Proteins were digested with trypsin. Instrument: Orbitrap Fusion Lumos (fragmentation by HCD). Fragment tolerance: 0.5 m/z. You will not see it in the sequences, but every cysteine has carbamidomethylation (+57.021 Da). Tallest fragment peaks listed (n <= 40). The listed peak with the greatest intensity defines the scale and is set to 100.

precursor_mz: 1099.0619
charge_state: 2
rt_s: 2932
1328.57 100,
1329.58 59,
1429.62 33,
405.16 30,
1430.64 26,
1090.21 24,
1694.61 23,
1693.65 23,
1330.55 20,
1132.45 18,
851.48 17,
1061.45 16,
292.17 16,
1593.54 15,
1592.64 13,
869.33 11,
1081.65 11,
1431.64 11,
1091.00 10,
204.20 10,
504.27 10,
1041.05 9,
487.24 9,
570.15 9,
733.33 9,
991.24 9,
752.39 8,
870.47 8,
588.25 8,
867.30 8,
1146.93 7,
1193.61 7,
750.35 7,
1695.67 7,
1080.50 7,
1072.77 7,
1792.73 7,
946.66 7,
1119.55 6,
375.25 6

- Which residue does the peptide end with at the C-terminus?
  Arginine, symbol R.

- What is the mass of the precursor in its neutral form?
  From (m/z − 1.00728) × 2 we get 2196.109 Da.

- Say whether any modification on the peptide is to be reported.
  No reportable modification.

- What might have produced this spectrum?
  QYLVTYTPVAGGDTQEVTVR - 99%

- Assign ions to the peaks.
  * 292.17 = b2
* 375.25 = y3
* 405.16 = b3
* 487.24 = b4-NH3
* 504.27 = b4
* 588.25 = b5-NH3
* 750.35 = b6-H2O
* 851.48 = b7-H2O
* 869.33 = b7
* 1061.45 = y10
* 1090.21 = parent-H2O(2+)
* 1119.55 = b10-NH3
* 1132.45 = y11
* 1193.61 = b11
* 1328.57 = y13
* 1329.58 = y13+i
* 1429.62 = y14
* 1430.64 = y14+i
* 1592.64 = y15
* 1593.54 = y15+i
* 1693.65 = y16
* 1694.61 = y16+i
* 1792.73 = y17

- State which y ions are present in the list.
  y3, y10, y11, y13, y14, y15, y16 and y17.

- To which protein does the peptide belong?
  Collagen alpha-1(XII) chain (COL12A1, A0A4X1UX90), residues 844 to 863 (shared; other genes: 3).

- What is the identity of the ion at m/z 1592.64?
  The peak at m/z 1592.64 belongs to y15, i.e. the last 15 residues (YTPVAGGDTQEVTVR), charge 1+.

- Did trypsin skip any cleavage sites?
  No, none.